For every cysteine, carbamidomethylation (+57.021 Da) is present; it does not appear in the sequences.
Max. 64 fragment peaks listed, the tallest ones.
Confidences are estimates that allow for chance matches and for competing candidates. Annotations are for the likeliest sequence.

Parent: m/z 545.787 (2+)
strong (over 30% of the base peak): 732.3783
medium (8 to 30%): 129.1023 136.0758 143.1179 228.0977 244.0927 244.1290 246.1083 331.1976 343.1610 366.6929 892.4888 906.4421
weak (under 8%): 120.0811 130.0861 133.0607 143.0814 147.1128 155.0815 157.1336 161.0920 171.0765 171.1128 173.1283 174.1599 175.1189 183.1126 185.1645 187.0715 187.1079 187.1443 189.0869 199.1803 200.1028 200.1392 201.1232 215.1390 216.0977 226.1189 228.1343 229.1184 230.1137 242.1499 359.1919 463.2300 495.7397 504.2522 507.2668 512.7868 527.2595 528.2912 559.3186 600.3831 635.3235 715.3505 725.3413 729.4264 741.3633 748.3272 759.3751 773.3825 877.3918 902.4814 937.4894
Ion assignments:
175.12	y1+ +R
507.27	y4+ +QFG
635.32	y6+ +GA
732.38	y7+ +P
366.69	y7++
902.48	y9+ +GI
189.09	b2+ +TS
246.11	b3+ +G
359.19	b4+ +I
715.35	y7-NH3+
171.08	b2-H2O+
228.10	b3-H2O+
161.09	a2+
331.20	a4+
143.12	int GI-CO
155.08	int PG
171.11	int GI
200.10	int AQ
226.12	int PGA
120.08	imm(F)
Candidates:
1. TSGIPGAQFGR (prob. 99%)
Modifications: none; Elemental formula: C47H75N15O15; Calculated mass: 1089.5567 Da; Intensity explained: 54%; Bonds covered: 6 of 10; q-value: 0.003; From protein: Uncharacterized protein (CPAR2_301150, G8B927); Precursor neutral mass: 1089.559 Da; Peptide ends: one end was not made by the enzyme

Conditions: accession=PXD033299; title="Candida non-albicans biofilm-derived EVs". The sample analysed here came from Lodderomyces parapsilosis CDC317. Sample details: strain: CDC 317 (ATCC MYA-4646); material: biofilm-derived extracellular vesicles; medium: RPMI 1640; time: 48 h biofilm; setting: biofilm in roller bottles, 37 °C. The enzyme used for digestion was trypsin. The mass spectrometer used for acquisition was Q Exactive.